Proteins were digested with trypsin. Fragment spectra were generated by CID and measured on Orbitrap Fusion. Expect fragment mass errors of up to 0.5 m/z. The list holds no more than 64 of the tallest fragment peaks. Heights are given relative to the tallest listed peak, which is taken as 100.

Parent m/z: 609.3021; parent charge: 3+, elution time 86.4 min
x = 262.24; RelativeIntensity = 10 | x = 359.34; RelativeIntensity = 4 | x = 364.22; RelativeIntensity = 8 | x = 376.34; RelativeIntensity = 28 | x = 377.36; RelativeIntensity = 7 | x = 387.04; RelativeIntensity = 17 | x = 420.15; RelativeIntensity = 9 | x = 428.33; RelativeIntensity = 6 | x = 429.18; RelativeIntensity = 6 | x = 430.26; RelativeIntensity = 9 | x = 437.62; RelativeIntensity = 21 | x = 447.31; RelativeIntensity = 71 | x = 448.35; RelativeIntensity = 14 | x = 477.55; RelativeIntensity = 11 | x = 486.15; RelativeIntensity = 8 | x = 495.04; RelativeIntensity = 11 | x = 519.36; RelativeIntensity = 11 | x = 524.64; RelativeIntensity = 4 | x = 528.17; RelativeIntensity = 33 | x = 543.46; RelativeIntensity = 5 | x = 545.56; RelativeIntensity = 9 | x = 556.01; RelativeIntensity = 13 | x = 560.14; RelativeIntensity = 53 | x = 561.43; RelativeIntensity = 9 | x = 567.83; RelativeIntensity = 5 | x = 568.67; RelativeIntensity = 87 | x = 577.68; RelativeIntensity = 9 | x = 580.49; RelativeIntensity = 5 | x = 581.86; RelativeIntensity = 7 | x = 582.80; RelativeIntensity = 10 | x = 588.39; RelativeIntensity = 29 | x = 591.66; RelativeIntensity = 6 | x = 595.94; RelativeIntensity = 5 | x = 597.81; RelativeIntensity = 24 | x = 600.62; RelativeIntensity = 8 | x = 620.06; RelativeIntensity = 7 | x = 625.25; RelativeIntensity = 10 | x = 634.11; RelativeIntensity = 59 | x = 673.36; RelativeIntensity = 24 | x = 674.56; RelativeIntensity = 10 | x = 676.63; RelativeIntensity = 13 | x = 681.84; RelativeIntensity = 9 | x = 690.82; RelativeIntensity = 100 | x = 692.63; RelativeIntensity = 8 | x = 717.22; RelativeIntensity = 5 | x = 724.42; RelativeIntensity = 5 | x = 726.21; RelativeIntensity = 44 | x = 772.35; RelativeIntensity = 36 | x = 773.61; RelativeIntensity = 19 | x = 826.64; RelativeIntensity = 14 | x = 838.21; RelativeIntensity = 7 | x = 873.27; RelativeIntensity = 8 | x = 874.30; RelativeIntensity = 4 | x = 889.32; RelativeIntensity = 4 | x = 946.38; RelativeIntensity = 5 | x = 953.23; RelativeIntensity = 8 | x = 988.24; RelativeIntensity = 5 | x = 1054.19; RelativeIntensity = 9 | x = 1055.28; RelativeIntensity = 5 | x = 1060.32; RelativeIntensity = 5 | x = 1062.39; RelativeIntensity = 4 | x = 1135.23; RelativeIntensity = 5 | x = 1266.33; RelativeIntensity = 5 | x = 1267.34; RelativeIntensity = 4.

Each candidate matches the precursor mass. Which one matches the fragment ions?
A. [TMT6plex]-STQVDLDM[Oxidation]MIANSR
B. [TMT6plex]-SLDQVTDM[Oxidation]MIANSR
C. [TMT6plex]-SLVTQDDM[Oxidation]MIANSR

[TMT6plex]-SLDQVTDM[Oxidation]MIANSR, option B. Ion types: b and y; matched: 13 for A, 19 for B and 13 for C.

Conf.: 90%
Other possibilities: [TMT6plex]-SLDQVTDMM[Oxidation]IANSR [5%]
Peak annotations (first sequence):
b10²⁺: 690.82
b8²⁺: 568.67
y4: 447.31
b9²⁺: 634.11
y5: 560.14
b11²⁺: 726.21
b5: 772.35
y9²⁺: 528.17
y3: 376.34
b4: 673.36
b5²⁺: 387.04
y4 iso1: 448.35
b13²⁺: 826.64
b7²⁺: 495.04
y8²⁺: 477.55
b4 iso1: 674.56
y2: 262.24
b2 or y4-NH3: 430.26
y7²⁺: 420.15
b3: 545.56
y10²⁺: 577.68
y3 iso1: 377.36
y4-H2O: 429.18